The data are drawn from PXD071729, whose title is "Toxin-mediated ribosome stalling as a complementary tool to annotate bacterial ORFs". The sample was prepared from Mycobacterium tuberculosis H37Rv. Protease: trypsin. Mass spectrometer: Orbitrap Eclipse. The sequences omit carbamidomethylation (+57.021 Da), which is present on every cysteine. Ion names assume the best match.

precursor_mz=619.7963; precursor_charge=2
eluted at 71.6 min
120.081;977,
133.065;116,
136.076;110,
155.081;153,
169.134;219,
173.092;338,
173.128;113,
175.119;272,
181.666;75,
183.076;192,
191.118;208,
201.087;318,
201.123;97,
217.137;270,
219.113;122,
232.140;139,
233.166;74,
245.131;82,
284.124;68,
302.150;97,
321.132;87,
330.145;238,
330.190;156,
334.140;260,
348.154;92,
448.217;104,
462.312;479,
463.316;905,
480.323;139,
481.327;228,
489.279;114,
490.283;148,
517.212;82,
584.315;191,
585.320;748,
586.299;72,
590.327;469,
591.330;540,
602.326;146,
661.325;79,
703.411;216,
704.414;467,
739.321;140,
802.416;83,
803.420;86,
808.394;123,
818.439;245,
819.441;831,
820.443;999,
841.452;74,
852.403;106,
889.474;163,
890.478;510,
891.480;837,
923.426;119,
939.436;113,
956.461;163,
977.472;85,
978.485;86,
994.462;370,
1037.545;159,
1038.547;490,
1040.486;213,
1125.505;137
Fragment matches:
| m/z | ion |
|---|---|
| 175.119 | y1+ |
| 232.140 | y2+ |
| 448.217 | y4+ |
| 661.325 | y6+ |
| 808.394 | y7+ |
| 923.426 | y8+ |
| 994.462 | y9+ |
| 1125.505 | y10+ |
| 245.131 | b2+ |
| 217.137 | a2+ |
| 120.081 | immonium F |
Rank 1: IMADFNVTDGR
Match probability: 0.99
Molecular formula: C52H83N15O18S
Precursor mass error: +1.6 ppm
Share of listed intensity explained: 17%
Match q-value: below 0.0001
Source protein: Acetoacetate decarboxylase (Rv3519, O53564)
Protein's organism: Mycobacterium tuberculosis
Order not fixed by the main ion series: N6-V7, T8-D9
Likely interfering peptide: EAFADITNTVR (2+, m/z 618.82): b2+ 201.087, b3+ 348.154, y4+ 489.279, y5+ 590.327, y6+ 703.411, y7+ 818.439, y8+ 889.474